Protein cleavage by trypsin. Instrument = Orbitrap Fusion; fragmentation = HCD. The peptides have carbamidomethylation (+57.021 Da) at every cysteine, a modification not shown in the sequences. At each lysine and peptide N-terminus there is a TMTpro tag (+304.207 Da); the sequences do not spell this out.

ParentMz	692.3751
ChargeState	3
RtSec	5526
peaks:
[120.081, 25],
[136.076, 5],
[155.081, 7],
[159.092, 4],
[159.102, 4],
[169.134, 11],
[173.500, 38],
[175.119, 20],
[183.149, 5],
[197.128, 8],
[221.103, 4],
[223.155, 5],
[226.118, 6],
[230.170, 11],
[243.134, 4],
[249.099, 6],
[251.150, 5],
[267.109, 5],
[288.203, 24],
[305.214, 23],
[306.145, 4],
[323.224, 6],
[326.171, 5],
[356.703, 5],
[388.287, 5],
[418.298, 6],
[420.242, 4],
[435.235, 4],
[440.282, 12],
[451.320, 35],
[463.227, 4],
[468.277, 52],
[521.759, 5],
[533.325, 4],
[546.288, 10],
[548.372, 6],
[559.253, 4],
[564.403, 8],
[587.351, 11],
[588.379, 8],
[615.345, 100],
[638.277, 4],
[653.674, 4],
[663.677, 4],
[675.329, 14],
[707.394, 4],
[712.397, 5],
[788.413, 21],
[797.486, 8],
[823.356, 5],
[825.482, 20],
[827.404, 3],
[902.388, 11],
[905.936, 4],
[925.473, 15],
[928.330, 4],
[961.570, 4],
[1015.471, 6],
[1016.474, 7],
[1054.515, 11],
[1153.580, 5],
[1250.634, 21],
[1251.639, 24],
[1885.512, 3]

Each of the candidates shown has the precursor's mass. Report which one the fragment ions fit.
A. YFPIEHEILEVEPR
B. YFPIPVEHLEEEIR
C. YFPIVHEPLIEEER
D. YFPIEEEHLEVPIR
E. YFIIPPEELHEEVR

The peptide is YFPIPVEHLEEEIR (B). Ion matches (b and y): 8 for A, 13 for B, 8 for C, 8 for D and 3 for E.

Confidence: secure
Matched peaks: 175.119 y1, 288.203 y2, 546.288 y4, 675.329 y5, 788.413 y6, 925.473 y7, 1054.515 y8, 1153.580 y9, 1250.634 y10, 468.277 b1, 615.345 b2, 712.397 b3, 825.482 b4, 440.282 a1, 587.351 a2, 797.486 a4, 169.134 int(PV-CO), 197.128 int(PV), 223.155 int(HL-CO), 243.134 int(LE), 249.099 int(EH-H2O), 251.150 int(HL), 267.109 int(EH), 326.171 int(PVE), 463.227 int(PVEH), 120.081 imm(F), 136.076 imm(Y), 305.214 whole tag, 1251.639 y10 isotope